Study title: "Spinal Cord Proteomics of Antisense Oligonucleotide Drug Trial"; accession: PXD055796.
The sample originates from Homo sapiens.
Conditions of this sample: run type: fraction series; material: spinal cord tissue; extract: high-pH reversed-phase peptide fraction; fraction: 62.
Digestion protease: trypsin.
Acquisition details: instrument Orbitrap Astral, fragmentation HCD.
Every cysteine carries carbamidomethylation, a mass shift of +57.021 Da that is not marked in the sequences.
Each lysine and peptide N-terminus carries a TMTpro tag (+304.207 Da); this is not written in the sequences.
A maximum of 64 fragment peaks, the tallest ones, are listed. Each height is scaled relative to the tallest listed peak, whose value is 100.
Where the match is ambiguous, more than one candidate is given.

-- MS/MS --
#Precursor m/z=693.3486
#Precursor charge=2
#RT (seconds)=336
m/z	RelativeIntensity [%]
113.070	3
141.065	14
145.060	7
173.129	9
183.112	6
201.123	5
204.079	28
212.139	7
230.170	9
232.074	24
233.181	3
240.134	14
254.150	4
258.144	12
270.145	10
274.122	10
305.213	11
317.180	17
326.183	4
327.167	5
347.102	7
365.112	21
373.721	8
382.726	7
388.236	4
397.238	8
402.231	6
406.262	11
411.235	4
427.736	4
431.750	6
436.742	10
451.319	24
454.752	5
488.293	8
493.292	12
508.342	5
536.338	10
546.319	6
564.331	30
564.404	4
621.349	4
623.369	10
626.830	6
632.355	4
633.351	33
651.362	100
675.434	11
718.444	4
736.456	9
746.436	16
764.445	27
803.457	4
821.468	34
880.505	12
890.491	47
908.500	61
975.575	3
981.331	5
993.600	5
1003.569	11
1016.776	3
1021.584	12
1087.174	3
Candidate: TSASIGSLCAD
Chance of being right: 99%
Cleavages seen: 8 of 10
Protein match: Myelin proteolipid protein (PLP1, P60201)
Organism: Homo sapiens
Measured neutral mass: 1384.683 Da
Specificity: one end was not made by the enzyme
Order not fixed by the main ion series: C9-D11
Labelled peaks:
145.06: internal GS
173.13: internal SI-CO
183.11: internal SI-H2O
201.12: internal SI
204.08: internal CA-CO
232.07: internal CA
240.13: internal SIG-H2O
258.14: internal SIG
274.12: internal LC
305.21: cleaved tag
347.10: y3-H2O
365.11: y3
406.26: b1
493.29: b2
536.34: a3
546.32: b3-H2O
564.33: b3
623.37: a4
633.35: b4-H2O
651.36: b4
736.46: a5
746.44: b5-H2O
764.45: b5
803.46: b6-H2O
821.47: b6
880.51: a7
890.49: b7-H2O
908.50: b7
1003.57: b8-H2O
1021.58: b8